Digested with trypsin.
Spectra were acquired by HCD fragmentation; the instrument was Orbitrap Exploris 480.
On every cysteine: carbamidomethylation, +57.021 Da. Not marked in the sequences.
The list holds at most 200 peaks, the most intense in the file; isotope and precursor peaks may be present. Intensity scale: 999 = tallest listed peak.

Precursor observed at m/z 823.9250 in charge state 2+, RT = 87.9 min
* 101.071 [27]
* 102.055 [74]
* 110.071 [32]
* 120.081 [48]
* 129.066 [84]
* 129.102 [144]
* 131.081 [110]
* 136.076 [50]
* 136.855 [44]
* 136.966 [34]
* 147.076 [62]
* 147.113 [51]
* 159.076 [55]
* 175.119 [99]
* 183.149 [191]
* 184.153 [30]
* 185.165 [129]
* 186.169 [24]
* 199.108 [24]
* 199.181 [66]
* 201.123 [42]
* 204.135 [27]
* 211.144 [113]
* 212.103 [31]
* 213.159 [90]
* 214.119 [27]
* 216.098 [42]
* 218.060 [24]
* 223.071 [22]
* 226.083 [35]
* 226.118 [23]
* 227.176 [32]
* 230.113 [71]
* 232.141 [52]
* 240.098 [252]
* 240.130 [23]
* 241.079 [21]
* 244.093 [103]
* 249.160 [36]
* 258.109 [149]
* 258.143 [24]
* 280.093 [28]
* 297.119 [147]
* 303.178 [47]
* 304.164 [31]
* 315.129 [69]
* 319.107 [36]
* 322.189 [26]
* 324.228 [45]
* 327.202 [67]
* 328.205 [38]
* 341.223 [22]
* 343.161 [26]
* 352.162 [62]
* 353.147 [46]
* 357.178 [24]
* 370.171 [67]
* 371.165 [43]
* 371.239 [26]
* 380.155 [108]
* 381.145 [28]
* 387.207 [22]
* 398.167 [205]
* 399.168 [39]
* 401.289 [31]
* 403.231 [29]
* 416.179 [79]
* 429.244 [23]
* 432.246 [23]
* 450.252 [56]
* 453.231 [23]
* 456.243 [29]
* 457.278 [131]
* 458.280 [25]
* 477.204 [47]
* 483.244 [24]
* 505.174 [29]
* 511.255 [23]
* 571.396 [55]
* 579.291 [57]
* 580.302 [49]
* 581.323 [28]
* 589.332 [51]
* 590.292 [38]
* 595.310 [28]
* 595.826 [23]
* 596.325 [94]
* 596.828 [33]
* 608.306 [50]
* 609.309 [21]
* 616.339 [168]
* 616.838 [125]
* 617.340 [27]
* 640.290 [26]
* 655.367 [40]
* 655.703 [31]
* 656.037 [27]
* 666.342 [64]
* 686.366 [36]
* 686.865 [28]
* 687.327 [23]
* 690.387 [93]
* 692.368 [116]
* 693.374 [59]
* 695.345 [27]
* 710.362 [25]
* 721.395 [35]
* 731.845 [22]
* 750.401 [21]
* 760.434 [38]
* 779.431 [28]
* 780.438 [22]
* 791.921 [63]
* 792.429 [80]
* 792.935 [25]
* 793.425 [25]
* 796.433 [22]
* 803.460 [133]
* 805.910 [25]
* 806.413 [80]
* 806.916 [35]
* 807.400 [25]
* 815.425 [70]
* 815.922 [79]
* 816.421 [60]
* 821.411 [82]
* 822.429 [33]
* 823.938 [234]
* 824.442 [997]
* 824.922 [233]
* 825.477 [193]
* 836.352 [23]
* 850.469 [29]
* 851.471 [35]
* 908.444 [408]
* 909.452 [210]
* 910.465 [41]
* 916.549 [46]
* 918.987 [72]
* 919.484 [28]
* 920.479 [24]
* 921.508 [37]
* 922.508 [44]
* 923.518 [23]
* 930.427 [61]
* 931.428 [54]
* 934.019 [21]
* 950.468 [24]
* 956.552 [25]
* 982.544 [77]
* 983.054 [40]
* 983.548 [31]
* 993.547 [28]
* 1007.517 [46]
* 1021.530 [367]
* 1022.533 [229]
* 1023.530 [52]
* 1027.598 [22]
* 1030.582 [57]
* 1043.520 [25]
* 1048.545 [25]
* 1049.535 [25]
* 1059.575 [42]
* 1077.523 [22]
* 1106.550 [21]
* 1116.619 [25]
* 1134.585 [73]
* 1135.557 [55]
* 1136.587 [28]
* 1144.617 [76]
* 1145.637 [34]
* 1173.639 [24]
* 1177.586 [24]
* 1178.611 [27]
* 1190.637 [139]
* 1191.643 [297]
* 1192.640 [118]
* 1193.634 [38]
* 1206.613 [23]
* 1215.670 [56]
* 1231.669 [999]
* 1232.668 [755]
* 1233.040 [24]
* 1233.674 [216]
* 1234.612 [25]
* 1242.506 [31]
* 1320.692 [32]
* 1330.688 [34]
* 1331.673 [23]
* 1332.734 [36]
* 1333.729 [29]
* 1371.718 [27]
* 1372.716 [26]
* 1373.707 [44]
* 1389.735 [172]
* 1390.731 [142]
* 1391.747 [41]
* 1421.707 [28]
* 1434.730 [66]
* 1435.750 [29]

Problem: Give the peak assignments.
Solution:
175.119  y1
232.141  y2
303.178  y3
450.252  y4
579.291  y5
692.368  y6
821.411  y7
908.444  y8
1021.530  y9
1231.669  y11
616.339  y11(2+)
1332.734  y12
1389.735  y13
258.109  b2
315.129  b3
416.179  b4
1116.619  y10-H2O
1371.718  y13-H2O
686.366  y13-H2O(2+)
750.401  y14-H2O(2+)
240.098  b2-H2O
241.079  b2-NH3
297.119  b3-H2O
398.167  b4-H2O
608.306  b6-H2O
721.395  b7-H2O
102.055  a1
230.113  a2
129.066  int(AG)
131.081  int(GT-CO)
159.076  int(GT)
183.149  int(PI-CO)
199.108  int(TP)
199.181  int(II-CO)
201.123  int(IS)
211.144  int(PI)
227.176  int(II)
324.228  int(PII)
101.071  immonium Q
120.081  immonium F
184.153  int(PI-CO) M+1
399.168  b4-H2O M+1
609.309  b6-H2O M+1
616.838  y11(2+) M+1
617.340  y11(2+) M+2
686.865  y13-H2O(2+) M+1
693.374  y6 M+1
909.452  y8 M+1
1022.533  y9 M+1
1023.530  y9 M+2
1232.668  y11 M+1
1233.674  y11 M+2
1333.729  y12 M+1
1372.716  y13-H2O M+1
1390.731  y13 M+1

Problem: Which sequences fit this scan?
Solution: EQGTPIISEIEFAGR (confidence 99%)
Probable second peptide in the scan: IVNEPTAAALAYGLDK, 2+, precursor 823.44. Ions: y1 147.113, b2 213.159, b3 327.202, y4 432.246, b4 456.243, y5 595.310, y6 666.342, y7 779.431, y8 850.469, y9 921.508, y12 1190.637